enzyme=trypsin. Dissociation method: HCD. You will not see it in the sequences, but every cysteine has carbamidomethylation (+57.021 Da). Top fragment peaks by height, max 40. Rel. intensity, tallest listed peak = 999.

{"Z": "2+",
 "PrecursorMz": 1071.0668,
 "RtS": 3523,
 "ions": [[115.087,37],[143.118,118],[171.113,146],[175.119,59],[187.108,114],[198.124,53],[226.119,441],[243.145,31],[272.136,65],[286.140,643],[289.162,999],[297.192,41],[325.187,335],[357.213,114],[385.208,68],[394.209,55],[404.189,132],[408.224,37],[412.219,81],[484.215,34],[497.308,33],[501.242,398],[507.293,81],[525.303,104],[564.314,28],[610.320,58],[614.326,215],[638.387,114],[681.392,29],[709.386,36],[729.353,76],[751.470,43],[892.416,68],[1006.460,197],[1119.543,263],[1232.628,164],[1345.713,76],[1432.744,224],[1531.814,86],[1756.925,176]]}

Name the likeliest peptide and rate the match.
GLDVPQVSLIINYDLPN[Deamidated]NR
Assignment confidence: firm
Runners-up: none

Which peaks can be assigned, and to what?
175.12 -> y1, 289.16 -> y2, 404.19 -> y3, 501.24 -> y4, 614.33 -> y5, 729.35 -> y6, 892.42 -> y7, 1006.46 -> y8, 1119.54 -> y9, 1232.63 -> y10, 1345.71 -> y11, 1432.74 -> y12, 1531.81 -> y13, 1756.93 -> y15, 171.11 -> b2, 286.14 -> b3, 385.21 -> b4, 610.32 -> b6, 709.39 -> b7, 272.14 -> y2-NH3, 484.22 -> y4-NH3, 143.12 -> a2, 357.21 -> a4, 681.39 -> a7, 187.11 -> internal VS, 198.12 -> internal PQ-CO, 226.12 -> internal PQ, 325.19 -> internal VPQ, 412.22 -> internal PQVS, 525.30 -> internal PQVSL, 638.39 -> internal PQVSLI

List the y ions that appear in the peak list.
y1, y2, y3, y4, y5, y6, y7, y8, y9, y10, y11, y12, y13 and y15.

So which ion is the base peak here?
The signal at m/z 289.162 corresponds to y2, namely the last 2 residues (NR), charge 1+.

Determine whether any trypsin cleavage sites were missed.
No site was missed.

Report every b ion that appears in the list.
b2, b3, b4, b6 and b7.